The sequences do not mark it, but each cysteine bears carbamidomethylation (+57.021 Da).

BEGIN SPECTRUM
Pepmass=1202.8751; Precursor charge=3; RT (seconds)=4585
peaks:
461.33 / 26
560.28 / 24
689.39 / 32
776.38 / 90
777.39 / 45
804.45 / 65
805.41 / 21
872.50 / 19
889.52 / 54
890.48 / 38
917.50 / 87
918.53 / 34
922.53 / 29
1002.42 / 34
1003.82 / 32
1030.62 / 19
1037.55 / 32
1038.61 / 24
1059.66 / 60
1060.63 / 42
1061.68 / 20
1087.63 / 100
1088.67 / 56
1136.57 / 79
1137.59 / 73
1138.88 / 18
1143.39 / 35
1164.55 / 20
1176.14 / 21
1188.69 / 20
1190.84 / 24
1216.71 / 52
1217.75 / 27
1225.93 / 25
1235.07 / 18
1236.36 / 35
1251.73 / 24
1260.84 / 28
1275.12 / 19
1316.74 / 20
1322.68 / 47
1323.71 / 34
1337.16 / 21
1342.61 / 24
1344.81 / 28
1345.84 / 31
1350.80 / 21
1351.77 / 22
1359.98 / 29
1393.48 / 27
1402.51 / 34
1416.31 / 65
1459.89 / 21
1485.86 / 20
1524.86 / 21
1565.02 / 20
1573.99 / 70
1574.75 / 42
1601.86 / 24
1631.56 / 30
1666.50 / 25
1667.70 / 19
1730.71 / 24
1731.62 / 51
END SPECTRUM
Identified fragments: y4 = 461.33 | y5 +V = 560.28 | y6 +E = 689.39 | y7 +S[+27.9949] = 804.45 | y8 +L = 917.50 | y9 +L = 1030.62 | y10 +G = 1087.63 | y11 +E = 1216.71 | y12 +Q = 1344.81 | y14 +EQ = 1601.86 | y19(2+) = 1143.39 | y21(2+) +SV = 1236.36 | b8 = 922.53 | b9 +D = 1037.55 | b10 +V = 1136.57 | b12 +SV = 1322.68 | b13 +Y = 1485.86 | b21(2+) = 1260.84 | b23(2+) +GL = 1345.84 | b24(2+) +L = 1402.51 | b25(2+) +S[+27.9949] = 1459.89 | b27(2+) +EV = 1573.99 | b29(2+) +NA = 1666.50 | b21-H2O(2+) = 1251.73 | b17(2+) or y17(2+) = 1003.82 | y8 13C = 918.53 | b9 13C = 1038.61 | y10 13C = 1088.67 | y11 13C = 1217.75 | b12 13C = 1323.71
Match: YTEEGKDVDVSVYDFEEEQQEGLLS[+27.9949]EVNAEK
How sure: 60%
Next best: anything else - 40%

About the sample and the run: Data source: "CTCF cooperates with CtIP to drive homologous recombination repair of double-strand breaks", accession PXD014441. Sample organism: Homo sapiens. Transient SFB-CTCF in 293T cells, ±γ-irradiation; streptavidin then S-protein tandem affinity purification, SDS-PAGE, in-gel trypsin digestion; EASY-nLC 1200 nanoLC with PepMap C18 trap and column, Orbitrap Fusion Lumos. Recorded for this sample: strain: HEK293T; material: cells; genotype: transient expression of SFB-tagged CTCF; treatment: untreated; dose: 0 Gy; extract: SFB tandem affinity pull-down (streptavidin, S-protein), in-gel trypsin digest. Peptides were generated by digestion with trypsin. How were the spectra acquired? On Orbitrap Fusion Lumos, using CID. Expect fragment mass errors of up to 0.5 m/z.